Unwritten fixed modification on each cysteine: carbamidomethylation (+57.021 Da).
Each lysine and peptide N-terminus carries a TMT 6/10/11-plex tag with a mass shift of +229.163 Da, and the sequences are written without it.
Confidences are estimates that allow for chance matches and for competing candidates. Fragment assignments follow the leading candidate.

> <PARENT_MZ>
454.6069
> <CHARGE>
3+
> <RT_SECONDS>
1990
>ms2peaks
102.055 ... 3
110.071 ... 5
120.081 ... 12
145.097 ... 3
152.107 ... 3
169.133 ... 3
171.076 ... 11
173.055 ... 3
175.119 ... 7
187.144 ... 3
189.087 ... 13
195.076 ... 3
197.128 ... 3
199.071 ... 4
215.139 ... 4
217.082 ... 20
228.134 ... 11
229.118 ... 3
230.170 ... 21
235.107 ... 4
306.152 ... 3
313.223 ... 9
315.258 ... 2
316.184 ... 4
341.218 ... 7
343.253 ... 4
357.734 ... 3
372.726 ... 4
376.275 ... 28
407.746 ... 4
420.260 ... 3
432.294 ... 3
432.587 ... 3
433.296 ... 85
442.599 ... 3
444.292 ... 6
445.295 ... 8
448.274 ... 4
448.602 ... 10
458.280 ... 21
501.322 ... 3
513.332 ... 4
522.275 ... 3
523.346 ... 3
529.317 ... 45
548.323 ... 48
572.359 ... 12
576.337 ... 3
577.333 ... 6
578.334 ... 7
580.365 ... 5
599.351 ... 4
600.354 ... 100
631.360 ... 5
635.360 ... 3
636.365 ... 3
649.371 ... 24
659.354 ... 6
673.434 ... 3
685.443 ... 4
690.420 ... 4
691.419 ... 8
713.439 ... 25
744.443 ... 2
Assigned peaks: 173.055 = internal DG, 187.144 = internal LT-CO, 189.087 = internal TD-CO, 197.128 = internal LT-H2O, 199.071 = internal TD-H2O, 215.139 = internal LT, 217.082 = internal TD, 230.170 = cleaved tag, 315.258 = a1, 316.184 = y4-H2O^2, 343.253 = b1, 372.726 = y5-H2O^2, 376.275 = y1, 433.296 = y2, 448.602 = precursor-H2O^3, 458.280 = b2, 501.322 = a3, 529.317 = b3, 548.323 = y3, 572.359 = a4, 600.354 = b4, 631.360 = y4-H2O, 649.371 = y4, 685.443 = a5, 713.439 = b5, 744.443 = y5-H2O
Putative IDs:
  IDAALTDGK (very strong, 99%)
Mods: only the fixed ones
Molecular formula: C54[13C]8H106N12[15N]2O19
Matched intensity: 73%
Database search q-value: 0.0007
From protein: Protein HflK (hflK, A0A6P1ZMT4)
Location: 181-189
Organism: Oceanidesulfovibrio marinus
Order not fixed by the main ion series: none

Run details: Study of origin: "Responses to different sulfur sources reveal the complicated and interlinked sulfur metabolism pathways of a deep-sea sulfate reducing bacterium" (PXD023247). The sample was sourced from Oceanidesulfovibrio marinus. Recorded for this sample: run type: fraction series; strain: CS1; material: cells. Protease: trypsin. These are HCD spectra acquired on Q Exactive Plus.